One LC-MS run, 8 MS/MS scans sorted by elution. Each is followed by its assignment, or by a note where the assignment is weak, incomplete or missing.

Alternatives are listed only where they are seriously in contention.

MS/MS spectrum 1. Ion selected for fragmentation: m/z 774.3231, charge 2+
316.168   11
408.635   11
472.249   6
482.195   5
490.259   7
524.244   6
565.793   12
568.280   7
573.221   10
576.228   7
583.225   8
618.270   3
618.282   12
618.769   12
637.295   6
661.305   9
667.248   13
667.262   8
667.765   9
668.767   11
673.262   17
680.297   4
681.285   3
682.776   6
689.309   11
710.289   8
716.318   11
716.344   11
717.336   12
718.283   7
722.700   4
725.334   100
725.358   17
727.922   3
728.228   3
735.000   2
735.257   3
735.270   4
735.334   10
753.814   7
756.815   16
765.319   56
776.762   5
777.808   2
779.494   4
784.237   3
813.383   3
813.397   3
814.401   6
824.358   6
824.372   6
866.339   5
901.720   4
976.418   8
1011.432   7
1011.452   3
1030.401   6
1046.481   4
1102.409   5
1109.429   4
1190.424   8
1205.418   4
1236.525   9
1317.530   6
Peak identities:
490.259  y5+
813.383  y8+ +GEH
1109.429  y10+ +ES[Phospho]
667.262  y12++ +SH
568.280  b5+
735.270  b6+ +S[Phospho]
573.221  b10++
472.249  y5-H2O+
1011.452  y10-H3PO4+
618.270  y12-H3PO4++
637.295  b6-H3PO4+
725.334  parent-H3PO4++
765.319  parent-H2O++
667.765  y12++ M+1
Proposed sequence: TISHES[Phospho]GEHSAQGK
P(correct): 90%
Modified residues: phosphorylation on S6 | Explained intensity: 38% | Order not shown by the fragments: T1-I2, S3-H4, G7-H9, A11-K14

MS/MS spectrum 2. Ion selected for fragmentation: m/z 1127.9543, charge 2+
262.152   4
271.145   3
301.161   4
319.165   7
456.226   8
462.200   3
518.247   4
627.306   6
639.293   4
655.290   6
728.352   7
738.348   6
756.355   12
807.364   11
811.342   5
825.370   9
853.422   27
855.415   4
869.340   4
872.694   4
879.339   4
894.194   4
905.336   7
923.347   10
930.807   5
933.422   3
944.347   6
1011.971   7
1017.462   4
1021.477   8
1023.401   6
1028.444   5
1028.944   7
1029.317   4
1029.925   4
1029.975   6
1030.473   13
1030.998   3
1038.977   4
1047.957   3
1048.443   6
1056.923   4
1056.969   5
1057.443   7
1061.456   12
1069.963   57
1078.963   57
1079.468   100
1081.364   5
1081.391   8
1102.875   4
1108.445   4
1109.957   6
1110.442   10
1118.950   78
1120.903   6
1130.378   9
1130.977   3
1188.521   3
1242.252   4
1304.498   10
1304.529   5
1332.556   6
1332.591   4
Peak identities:
262.152  y2+ +SR
456.226  y4+ +HG
853.422  y8+
1332.556  y12+
869.340  y15++ +HTS[Phospho]
518.247  b5+
756.355  b7+ +HT
923.347  b8+ +S[Phospho]
301.161  y3-H2O+
738.348  b7-H2O+
825.370  b8-H3PO4+
905.336  b8-H2O+
1304.529  b12-H3PO4+
728.352  a7+
1078.963  parent-H3PO4++
1118.950  parent-H2O++
1079.468  parent-H3PO4++ M+1
Proposed sequence: ESLSTHTS[Phospho]PSQS[Phospho]PNSVHGSR
P(correct): 70%
Other contenders: ESLSTHTS[Phospho]PS[Phospho]QSPNSVHGSR (10%); another sequence or form (20%)
Localization is not certain.

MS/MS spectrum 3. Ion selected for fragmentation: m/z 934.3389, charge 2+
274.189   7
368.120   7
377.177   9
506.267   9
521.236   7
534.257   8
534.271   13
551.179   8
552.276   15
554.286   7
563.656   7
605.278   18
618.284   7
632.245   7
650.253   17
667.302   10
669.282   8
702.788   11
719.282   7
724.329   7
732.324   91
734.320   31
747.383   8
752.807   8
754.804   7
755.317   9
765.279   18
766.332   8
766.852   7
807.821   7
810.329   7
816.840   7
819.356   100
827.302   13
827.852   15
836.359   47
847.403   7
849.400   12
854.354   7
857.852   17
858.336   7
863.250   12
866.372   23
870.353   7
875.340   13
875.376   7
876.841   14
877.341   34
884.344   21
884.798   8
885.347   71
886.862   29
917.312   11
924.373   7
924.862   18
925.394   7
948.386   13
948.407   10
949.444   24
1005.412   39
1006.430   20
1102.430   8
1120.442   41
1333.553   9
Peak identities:
377.177  y3+ +SDR
521.236  y5+ +GS
732.324  y7+ +PN
819.356  y8+ +S
948.407  y9+ +E
1005.412  y10+ +G
1120.442  y11+ +D
368.120  b3+ +SS[Phospho]I
863.250  b7+
1102.430  y11-H2O+
551.179  b5-H3PO4+
650.253  b6-H3PO4+
765.279  b7-H3PO4+
885.347  parent-H3PO4++
Proposed sequence: SS[Phospho]INS[Phospho]VDGESPNGSSDR
P(correct): 50%
Other contenders: S[Phospho]SINS[Phospho]VDGESPNGSSDR (35%); S[Phospho]S[Phospho]INSVDGESPNGSSDR (10%)
Localization is not certain.

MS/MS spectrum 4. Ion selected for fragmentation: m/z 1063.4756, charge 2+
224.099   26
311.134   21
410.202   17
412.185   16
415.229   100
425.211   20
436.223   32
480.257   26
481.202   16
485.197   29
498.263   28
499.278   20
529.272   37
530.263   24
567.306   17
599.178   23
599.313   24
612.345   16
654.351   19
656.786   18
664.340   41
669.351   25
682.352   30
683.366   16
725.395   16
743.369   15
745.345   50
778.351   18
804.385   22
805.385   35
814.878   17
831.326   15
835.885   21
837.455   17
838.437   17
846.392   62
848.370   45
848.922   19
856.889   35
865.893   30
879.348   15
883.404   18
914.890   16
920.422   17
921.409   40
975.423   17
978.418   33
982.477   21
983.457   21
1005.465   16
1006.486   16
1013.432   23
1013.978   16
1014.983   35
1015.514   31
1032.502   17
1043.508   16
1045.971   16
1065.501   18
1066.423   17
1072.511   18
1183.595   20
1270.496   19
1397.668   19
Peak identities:
415.229  y4+
529.272  y5+ +N
745.345  y7+ +SE
846.392  y8+ +T
1270.496  y11+ +S[Phospho]QE
978.418  y18++
498.263  b5+
599.313  b6+ +T
410.202  b4-NH3+
480.257  b5-H2O+
682.352  b7-H2O+
838.437  b9-H2O+
Proposed sequence: GIQQATTGVS[Phospho]QETSENPGNK
P(correct): 85%
Other contenders: GIQQATT[Phospho]GVSQETSENPGNK (5%)
Localization is not certain.
Modified residues: phosphorylation on S10 | Explained intensity: 28% | Order not shown by the fragments: G1-I2, Q3-A5, T7-V9, S10-E12, S14-E15, P17-K20

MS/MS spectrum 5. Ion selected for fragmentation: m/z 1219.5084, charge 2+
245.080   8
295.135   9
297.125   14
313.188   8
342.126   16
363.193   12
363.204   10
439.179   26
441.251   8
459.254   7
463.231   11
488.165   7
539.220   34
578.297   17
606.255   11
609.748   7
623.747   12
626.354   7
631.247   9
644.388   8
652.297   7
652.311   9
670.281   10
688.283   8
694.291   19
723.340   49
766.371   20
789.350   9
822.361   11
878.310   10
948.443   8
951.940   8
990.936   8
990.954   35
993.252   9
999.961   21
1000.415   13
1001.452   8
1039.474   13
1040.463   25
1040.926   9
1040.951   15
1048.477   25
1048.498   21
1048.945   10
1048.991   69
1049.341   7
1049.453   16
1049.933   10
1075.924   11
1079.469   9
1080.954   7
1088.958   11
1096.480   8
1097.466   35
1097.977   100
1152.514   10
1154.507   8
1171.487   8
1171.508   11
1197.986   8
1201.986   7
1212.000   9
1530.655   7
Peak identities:
539.220  y4+
652.311  y5+ +L
723.340  y6+ +A
1000.415  y18++
1048.945  y19++ +P
245.080  b2+ +DE
342.126  b3+ +P
439.179  b4+ +P
694.291  b7+ +PAS
822.361  b8+ +Q
1097.466  b11+ +STS
441.251  y4-H3PO4+
999.961  y19-H3PO4++
1048.498  y20-H3PO4++
1088.958  y20-NH3++
1079.469  b11-H2O+
313.188  QAL internal
1049.453  y19++ M+1
Proposed sequence: DEPPPASQSTSQDC[Carbamidomethyl]SQALKQS[Phospho]P
P(correct): 80%
Other contenders: another sequence or form (20%)

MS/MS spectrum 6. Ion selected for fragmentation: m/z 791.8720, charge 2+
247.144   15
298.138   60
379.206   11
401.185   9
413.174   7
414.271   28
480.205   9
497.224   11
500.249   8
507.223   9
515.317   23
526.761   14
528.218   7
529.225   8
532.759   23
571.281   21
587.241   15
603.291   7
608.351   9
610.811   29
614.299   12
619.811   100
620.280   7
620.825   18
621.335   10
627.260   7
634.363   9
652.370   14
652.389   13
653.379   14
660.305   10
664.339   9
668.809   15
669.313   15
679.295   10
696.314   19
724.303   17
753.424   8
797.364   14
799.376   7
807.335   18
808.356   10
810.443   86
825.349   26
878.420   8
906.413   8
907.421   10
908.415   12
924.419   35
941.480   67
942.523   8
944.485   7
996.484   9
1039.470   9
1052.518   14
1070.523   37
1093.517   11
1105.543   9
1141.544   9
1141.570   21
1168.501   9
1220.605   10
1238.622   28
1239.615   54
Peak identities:
413.174  y3+ +S[Phospho]VK
908.415  y8+
1039.470  y9+ +M
1168.501  y10+ +E
620.280  y11++ +A
668.809  y12++ +P
247.144  b2+ +FV
414.271  y4-H3PO4+
515.317  y5-H3PO4+
652.370  y6-H3PO4+
753.424  y7-H3PO4+
810.443  y8-H3PO4+
941.480  y9-H3PO4+
1070.523  y10-H3PO4+
1141.570  y11-H3PO4+
571.281  y11-H3PO4++
1238.622  y12-H3PO4+
619.811  y12-H3PO4++
298.138  PAE internal
669.313  y12++ M+1
Proposed sequence: FVPAEMGTHTVS[Phospho]VK
P(correct): 80%
Other contenders: FVPAEMGTHT[Phospho]VSVK (15%)
Localization is not certain.

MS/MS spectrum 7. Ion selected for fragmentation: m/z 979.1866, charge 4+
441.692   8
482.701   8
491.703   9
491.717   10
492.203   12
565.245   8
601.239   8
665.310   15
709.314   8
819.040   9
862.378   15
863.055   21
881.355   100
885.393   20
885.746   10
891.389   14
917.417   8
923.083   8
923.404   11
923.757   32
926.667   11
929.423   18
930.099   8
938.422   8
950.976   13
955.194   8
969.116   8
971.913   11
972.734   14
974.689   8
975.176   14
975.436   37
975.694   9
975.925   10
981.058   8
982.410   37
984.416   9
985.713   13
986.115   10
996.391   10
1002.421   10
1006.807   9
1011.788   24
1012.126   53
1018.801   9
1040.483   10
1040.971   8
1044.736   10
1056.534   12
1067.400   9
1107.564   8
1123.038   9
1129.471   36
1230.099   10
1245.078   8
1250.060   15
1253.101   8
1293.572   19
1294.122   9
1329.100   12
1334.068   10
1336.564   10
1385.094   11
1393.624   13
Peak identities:
492.203  y4+
881.355  y7+ +PEY
982.410  y8+ +T
491.703  y8++
1129.471  y9+ +F
565.245  y9++
665.310  y11++ +SI
862.378  b25+++
1336.564  b26++ +S
891.389  b26+++
1011.788  b29+++ +IFT
482.701  y8-H2O++
974.689  parent-H2O++++
1012.126  b29+++ M+1
Proposed sequence: TQGTSLRS[Phospho]PVSFSPTDHSLSTSSGSSIFTPEYDDSR
P(correct): 15%
Other contenders: TQGTSLRSPVSFS[Phospho]PTDHSLSTSSGSSIFTPEYDDSR (15%); T[Phospho]QGTSLRSPVSFSPTDHSLSTSSGSSIFTPEYDDSR (5%); another sequence or form (65%)
Localization is not certain.

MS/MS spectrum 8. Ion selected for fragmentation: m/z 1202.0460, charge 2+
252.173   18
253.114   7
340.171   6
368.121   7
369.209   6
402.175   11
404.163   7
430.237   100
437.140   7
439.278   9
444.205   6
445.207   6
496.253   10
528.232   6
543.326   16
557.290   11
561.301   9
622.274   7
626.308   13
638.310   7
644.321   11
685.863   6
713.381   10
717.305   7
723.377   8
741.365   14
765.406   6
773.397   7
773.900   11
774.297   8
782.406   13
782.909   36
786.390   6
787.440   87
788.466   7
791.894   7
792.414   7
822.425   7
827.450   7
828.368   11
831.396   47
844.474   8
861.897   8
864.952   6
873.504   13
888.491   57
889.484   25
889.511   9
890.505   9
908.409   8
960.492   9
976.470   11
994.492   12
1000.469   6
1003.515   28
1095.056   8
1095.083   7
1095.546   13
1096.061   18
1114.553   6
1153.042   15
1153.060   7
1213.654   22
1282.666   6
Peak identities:
430.237  y4+
543.326  y5+ +L
787.440  y7+ +PF
888.491  y8+ +T
1003.515  y9+ +D
1213.654  y11+ +PL
831.396  y15++
368.121  b3+ +S[Phospho]SL
1282.666  y12-H3PO4+
782.406  y15-H3PO4++
437.140  b4-H2O+
444.205  b5-H3PO4+
557.290  b6-H3PO4+
644.321  b7-H3PO4+
741.365  b8-H3PO4+
1153.060  parent-H3PO4++
369.209  LPAS internal
Proposed sequence: S[Phospho]SLSSLSPPSS[Phospho]PLDTPFLPASR
P(correct): 55%
Other contenders: SS[Phospho]LSSLSPPSS[Phospho]PLDTPFLPASR (25%); another sequence or form (20%)
Localization is not certain.

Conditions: The sample was taken from Homo sapiens. Proteogenomic study of adenocarcinoma of the esophagogastric junction (AEG), profiling the proteome and phosphoproteome of tumor tissues and paired normal adjacent tissues from 103 untreated patients. Tumor versus normal differences and proteomic subtypes of tumors were examined. Tissue ground in liquid nitrogen, Triton X-100 lysis, TCA precipitation, trypsin digestion; IMAC phosphopeptide enrichment for phosphoproteome; nanoElute nanoLC on 25 cm C18 column, timsTOF Pro in PASEF mode. Proteolysis was carried out with trypsin.